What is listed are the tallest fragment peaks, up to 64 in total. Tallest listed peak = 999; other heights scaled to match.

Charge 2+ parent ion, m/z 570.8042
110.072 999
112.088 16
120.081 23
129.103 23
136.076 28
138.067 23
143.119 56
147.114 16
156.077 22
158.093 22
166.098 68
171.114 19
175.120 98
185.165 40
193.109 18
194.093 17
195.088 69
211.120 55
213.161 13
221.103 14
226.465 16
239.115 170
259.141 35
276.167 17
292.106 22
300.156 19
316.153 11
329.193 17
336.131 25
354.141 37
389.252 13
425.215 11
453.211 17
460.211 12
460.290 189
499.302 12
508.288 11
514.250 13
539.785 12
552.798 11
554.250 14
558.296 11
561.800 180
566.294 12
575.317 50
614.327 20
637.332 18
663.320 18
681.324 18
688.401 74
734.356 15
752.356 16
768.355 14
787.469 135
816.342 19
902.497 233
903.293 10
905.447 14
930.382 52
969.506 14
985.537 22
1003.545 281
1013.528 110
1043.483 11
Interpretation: HTDVLDAITR - secure, 99%
Mods: none
Molecular formula: C48H81N15O17
Theoretical neutral mass: 1139.5935 Da
Precursor mass error: +0.3 ppm
Share of listed intensity explained: 78%
Cleavages seen: 9 of 9
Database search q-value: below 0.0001
Measured neutral mass: 1139.594 Da
Order not fixed by the main ion series: none
Assigned peaks: {"110.072": "imm(H)", "1003.545": "y(9)", "902.497": "y(8)", "460.290": "y(4)", "561.800": "precursor-H2O++", "239.115": "b(2)", "787.469": "y(7)", "175.120": "y(1)", "688.401": "y(6)", "211.120": "a(2)", "575.317": "y(5)", "185.165": "int VL-CO", "354.141": "b(3)", "259.141": "y(2)-NH3", "336.131": "b(3)-H2O", "985.537": "y(9)-H2O", "158.093": "y(1)-NH3", "300.156": "int LDA", "681.324": "b(6)", "453.211": "b(4)", "276.167": "y(2)", "752.356": "b(7)", "112.088": "imm(R-NH3)", "734.356": "b(7)-H2O", "221.103": "b(2)-H2O", "389.252": "y(3)", "213.161": "int VL", "566.294": "b(5)", "425.215": "a(4)", "558.296": "y(5)-NH3", "316.153": "int TDV"}

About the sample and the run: Protease: trypsin. The technique used to fragment the peptides was HCD.